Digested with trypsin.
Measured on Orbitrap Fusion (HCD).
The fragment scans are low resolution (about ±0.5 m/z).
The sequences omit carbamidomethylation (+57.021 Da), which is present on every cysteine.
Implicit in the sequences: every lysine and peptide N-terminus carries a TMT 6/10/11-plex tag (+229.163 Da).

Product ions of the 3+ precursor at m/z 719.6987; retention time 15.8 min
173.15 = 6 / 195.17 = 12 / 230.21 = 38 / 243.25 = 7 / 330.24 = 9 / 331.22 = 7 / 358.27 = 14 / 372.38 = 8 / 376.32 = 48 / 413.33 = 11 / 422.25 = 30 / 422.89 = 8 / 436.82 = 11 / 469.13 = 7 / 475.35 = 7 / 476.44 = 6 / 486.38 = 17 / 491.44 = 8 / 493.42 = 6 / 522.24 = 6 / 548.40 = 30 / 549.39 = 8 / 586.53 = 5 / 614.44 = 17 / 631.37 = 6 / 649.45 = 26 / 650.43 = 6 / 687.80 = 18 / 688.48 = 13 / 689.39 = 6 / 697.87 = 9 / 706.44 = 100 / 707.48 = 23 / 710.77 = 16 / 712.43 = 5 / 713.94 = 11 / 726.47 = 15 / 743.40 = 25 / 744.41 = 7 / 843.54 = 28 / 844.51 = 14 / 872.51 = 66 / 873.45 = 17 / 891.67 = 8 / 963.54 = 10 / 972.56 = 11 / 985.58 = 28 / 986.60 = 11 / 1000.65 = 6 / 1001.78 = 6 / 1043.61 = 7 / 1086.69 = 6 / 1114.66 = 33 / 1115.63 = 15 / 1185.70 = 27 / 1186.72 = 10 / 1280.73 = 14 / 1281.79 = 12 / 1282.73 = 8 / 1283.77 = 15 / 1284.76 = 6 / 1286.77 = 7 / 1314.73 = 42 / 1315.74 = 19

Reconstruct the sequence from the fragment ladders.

With m/z 719.6987 and charge 3+, the precursor has a neutral mass of 2156.074 Da.

y series, C-terminal end first, starting from the mass of water plus a proton (19.018):
y1 376.32: +357.30 = K(+229.16)
y2 491.44: +115.12 = D
y3 548.40: +56.96 = G
y4 649.45: +101.05 = T
y5 706.44: +56.99 = G
y6 843.54: +137.10 = H
y7 972.56: +129.02 = E
y8 1043.61: +71.05 = A
Remaining mass between the last y ion and MH+: 1113.47 = a stretch that the mass alone does not identify

b ions in order from the N-terminus, measured from a proton (1.007):
b1 358.27: +357.26 = Q with the terminal +229.16
b2 486.38: +128.11 = Q
b3 614.44: +128.06 = Q
b4 743.40: +128.96 = E
b5 872.51: +129.11 = E
b6 985.58: +113.07 = L/I
b7 1114.66: +129.08 = E
b8 1185.70: +71.04 = A
b9 1314.73: +129.03 = E

Record: peptide QQQEELEAEHGTGDK, matched; mass 2156.075 Da, calculated. Note that the steps do not separate L from I.

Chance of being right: 99%
Fragment assignments: 706.44 is y5; 872.51 is b5; 376.32 is y1; 1314.73 is b9; 1114.66 is b7; 548.40 is y3; 422.25 is y6++; 985.58 is b6; 843.54 is y6; 1185.70 is b8; 649.45 is y4; 743.40 is b4; 707.48 is y5 M+1; 1315.74 is b9 M+1; 614.44 is b3; 873.45 is b5 M+1; 486.38 is b2; 726.47 is b10++ or b4-NH3; 1115.63 is b7 M+1; 358.27 is b1; 688.48 is y5-H2O; 436.82 is b5++; 986.60 is b6 M+1; 972.56 is y7; 713.94 is precursor-H2O+++; 1186.72 is b8 M+1; 330.24 is a1; 891.67 is b14++ or y14-H2O++; 372.38 is b4++; 491.44 is y2; 549.39 is y3 M+1; 1043.61 is y8; 744.41 is b4 M+1; 493.42 is b6++; 689.39 is y5-H2O M+1; 631.37 is y4-H2O; 522.24 is y8++; 650.43 is y4 M+1; 586.53 is a3